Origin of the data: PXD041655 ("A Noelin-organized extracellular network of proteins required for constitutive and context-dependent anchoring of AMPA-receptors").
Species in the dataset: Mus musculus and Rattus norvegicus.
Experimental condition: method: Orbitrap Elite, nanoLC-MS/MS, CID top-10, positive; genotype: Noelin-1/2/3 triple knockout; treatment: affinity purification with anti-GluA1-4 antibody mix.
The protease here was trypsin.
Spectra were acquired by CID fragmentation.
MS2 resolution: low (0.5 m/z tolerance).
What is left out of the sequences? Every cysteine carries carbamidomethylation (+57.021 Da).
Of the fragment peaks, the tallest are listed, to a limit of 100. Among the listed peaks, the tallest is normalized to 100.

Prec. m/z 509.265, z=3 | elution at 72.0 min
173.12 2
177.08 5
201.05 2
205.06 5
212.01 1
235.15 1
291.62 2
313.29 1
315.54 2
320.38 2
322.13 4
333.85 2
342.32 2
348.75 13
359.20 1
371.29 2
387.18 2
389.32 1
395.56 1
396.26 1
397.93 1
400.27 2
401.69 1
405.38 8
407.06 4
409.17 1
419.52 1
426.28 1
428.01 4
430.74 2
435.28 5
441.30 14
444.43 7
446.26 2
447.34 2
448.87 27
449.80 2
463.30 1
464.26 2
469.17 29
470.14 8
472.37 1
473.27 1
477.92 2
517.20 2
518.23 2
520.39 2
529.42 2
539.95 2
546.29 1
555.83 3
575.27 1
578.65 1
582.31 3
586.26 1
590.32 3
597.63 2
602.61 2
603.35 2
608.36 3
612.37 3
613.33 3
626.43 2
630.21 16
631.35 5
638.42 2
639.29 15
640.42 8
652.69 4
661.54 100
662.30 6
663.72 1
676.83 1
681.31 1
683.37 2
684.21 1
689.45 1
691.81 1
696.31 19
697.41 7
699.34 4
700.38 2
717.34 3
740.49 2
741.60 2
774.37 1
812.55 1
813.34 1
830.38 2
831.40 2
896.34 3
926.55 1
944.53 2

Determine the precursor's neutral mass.
Taking the proton mass 1.00728 off the m/z and then multiplying by 3 gives 1524.773 Da.

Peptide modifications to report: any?
Yes, it is modified: oxidation on M13.

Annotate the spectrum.
177.08 (a2) | 205.06 (b2) | 322.13 (y2) | 348.75 (y6++) | 405.38 (y7++) | 435.28 (b9-H2O++) | 448.87 (y8++) | 469.17 (y3) | 470.14 (y3 isotope) | 529.42 (b11++) | 555.83 (y10++) | 582.31 (y4) | 612.37 (b6-H2O) | 630.21 (b6) | 631.35 (b6 isotope) | 639.29 (y5) | 640.42 (y5 isotope) | 661.54 (y12++) | 696.31 (y6) | 697.41 (y6 isotope) | 699.34 (b7-H2O) | 700.38 (b7-H2O isotope) | 717.34 (b7) | 896.34 (y8)

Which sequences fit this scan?
GFPNTISIGGLFM(ox)R
How sure: firm
Close rivals: none found